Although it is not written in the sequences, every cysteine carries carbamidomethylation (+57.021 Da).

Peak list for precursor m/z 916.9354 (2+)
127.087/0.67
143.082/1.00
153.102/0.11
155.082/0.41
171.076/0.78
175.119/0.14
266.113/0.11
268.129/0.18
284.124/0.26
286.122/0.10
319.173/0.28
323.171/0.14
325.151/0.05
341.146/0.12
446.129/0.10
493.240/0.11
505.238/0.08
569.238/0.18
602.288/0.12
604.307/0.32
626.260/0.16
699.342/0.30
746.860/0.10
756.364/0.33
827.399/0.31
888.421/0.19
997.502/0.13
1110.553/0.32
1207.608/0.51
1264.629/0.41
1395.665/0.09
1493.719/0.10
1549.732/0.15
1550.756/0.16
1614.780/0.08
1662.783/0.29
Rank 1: GP(+15.99)P(+15.99)GPMGPP(+15.99)GLAGPPGESGR [45%] or GP(+15.99)P(+15.99)GPMGPP(+15.99)GIAGPPGESGR [45%]
These differ only by I and L, which have the same mass.
Observed mass: 1831.856 Da
Ion assignments, assuming the first:
127.087 → int GP-CO
143.082 → a2+
155.082 → int GP
171.076 → b2+
175.119 → y1+
266.113 → b3-H2O+
268.129 → int P(+15.99)GP
284.124 → b3+
286.122 → int GPM
319.173 → y3+
323.171 → int AGPP
325.151 → int GPP(+15.99)G
341.146 → b4+
505.238 → y5+
569.238 → b6+
602.288 → y6+
604.307 → y13++
626.260 → b7+
699.342 → y7+
746.860 → y16++
756.364 → y8+
827.399 → y9+
888.421 → y19++
997.502 → y11+
1110.553 → y12+
1207.608 → y13+
1264.629 → y14+
1395.665 → y15+
1549.732 → y17+
1662.783 → y18+

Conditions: The sample is from Homo sapiens. Recorded for this sample: material: Achilles tendon; extract: fascicle (laser capture). Peptides were produced with trypsin as the protease. Spectra were acquired on Q Exactive.